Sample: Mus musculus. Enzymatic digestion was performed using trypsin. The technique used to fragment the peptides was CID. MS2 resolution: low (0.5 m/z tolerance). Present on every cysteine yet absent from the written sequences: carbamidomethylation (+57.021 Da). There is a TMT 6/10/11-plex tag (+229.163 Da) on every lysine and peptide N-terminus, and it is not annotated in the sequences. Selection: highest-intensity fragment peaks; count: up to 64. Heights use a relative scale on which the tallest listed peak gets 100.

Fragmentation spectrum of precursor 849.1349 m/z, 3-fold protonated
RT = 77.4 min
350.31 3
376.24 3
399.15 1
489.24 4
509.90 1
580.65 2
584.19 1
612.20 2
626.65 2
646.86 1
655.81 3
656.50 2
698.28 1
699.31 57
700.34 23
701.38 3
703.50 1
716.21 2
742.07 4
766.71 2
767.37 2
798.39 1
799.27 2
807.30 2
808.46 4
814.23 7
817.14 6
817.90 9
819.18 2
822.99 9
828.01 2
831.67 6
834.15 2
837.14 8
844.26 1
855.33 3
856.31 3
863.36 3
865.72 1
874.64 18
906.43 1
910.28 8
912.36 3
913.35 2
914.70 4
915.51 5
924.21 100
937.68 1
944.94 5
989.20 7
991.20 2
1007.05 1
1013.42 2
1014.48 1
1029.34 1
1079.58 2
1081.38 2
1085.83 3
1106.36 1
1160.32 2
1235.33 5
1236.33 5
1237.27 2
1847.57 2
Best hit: STAQVQFDEPEATGGVPILK (prob. 99%)
Formula: C108[13C]8H187N25[15N]2O36; Share of listed intensity explained: 63%; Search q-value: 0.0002; Species: Mus musculus; Termini: one end was not made by the enzyme; Order not shown by the fragments: S1-E9, P10-A12, P17-L19
Marked peaks:
b16++	924.21
y4	699.31
y4 isotope	700.34
b15++	874.64
b13++	817.14
b9	1235.33
b16-H2O++	914.70
b13-H2O++	808.46
y7	912.36
y11++	655.81
y4++	350.31
y1	376.24
y6	855.33
y7 isotope	913.35
y8	1013.42
b12++	766.71
y8 isotope	1014.48